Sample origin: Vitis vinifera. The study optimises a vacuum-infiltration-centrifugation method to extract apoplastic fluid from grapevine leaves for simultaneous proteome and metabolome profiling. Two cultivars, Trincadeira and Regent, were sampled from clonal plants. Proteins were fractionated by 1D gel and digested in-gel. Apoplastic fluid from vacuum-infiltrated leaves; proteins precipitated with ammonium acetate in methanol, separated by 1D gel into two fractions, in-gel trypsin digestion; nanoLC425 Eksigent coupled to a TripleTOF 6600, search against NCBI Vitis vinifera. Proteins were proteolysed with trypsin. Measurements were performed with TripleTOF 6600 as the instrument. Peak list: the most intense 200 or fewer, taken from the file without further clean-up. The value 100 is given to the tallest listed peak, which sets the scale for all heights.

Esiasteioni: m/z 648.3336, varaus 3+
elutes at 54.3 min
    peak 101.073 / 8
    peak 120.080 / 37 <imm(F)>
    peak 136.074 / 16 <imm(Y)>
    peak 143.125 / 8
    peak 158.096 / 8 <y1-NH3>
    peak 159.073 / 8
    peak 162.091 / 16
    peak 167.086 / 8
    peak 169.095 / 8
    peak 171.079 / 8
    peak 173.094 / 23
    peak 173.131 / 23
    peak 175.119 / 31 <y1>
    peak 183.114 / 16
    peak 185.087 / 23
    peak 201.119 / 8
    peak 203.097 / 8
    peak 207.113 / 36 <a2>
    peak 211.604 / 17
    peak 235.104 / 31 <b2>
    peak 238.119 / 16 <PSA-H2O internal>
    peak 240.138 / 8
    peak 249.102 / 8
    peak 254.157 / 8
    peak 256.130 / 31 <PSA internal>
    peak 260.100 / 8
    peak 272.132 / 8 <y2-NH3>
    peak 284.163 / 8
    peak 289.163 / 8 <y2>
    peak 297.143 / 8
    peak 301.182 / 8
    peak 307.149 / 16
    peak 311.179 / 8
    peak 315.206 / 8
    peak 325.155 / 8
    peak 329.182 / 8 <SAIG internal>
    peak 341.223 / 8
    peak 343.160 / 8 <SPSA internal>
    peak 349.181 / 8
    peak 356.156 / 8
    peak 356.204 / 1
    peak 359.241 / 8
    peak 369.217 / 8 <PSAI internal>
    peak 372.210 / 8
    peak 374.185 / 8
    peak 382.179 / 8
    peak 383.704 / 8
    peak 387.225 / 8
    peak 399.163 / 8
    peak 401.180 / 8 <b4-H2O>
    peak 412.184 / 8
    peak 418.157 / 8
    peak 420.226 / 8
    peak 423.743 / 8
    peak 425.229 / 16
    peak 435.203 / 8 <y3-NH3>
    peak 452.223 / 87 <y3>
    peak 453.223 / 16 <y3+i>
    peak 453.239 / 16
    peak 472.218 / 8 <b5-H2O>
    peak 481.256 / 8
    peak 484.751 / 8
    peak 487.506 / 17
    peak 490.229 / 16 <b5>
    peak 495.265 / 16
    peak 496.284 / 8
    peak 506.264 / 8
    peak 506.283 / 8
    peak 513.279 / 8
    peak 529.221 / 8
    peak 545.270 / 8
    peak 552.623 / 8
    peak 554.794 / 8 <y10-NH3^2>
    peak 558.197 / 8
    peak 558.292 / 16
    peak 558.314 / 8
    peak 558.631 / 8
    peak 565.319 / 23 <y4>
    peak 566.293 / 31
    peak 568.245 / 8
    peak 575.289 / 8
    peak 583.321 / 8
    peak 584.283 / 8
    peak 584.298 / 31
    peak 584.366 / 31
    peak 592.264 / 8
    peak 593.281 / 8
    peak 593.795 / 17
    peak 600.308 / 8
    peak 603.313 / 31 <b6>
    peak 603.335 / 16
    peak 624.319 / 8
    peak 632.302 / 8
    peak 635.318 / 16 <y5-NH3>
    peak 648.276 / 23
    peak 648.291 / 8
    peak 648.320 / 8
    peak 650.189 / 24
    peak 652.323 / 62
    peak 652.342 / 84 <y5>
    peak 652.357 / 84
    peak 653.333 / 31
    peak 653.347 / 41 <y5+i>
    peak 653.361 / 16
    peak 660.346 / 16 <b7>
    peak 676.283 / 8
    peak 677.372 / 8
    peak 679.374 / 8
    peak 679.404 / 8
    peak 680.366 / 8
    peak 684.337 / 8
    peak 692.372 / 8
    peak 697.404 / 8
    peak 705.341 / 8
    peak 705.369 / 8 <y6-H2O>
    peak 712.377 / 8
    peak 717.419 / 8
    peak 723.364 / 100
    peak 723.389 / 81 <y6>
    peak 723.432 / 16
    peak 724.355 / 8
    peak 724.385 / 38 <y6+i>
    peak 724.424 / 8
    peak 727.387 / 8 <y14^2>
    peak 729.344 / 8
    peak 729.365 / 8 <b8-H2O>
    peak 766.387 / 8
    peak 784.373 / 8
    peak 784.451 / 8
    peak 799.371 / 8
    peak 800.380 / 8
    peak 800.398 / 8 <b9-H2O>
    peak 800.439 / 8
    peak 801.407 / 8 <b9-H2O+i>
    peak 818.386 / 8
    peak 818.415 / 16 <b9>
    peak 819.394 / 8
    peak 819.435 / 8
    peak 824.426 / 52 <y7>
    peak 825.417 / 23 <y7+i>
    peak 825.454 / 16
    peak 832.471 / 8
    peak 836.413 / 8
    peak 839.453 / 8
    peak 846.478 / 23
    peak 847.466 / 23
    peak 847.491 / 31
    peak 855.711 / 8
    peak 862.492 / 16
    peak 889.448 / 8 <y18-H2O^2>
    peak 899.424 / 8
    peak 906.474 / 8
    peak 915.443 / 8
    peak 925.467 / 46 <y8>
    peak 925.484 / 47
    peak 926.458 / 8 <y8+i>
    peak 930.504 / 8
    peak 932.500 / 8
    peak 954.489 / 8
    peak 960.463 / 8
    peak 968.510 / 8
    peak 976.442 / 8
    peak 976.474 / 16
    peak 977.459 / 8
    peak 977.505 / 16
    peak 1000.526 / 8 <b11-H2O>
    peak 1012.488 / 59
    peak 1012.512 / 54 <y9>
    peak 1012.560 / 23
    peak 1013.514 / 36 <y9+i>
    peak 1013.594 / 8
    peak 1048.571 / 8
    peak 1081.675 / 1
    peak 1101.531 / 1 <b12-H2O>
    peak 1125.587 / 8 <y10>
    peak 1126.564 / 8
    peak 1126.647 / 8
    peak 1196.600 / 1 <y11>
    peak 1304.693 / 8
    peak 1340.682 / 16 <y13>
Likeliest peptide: FSPSAIGSALSTTASLYNR
Match confidence: firm
Chemical formula: C85H135N23O29
Precursor mass error: -0.3 ppm
Explained intensity: 37%
Cleavages seen: 15 of 18
Neutral mass: 1941.979 Da
Residues the ladder does not order: F1-S2, P3-A5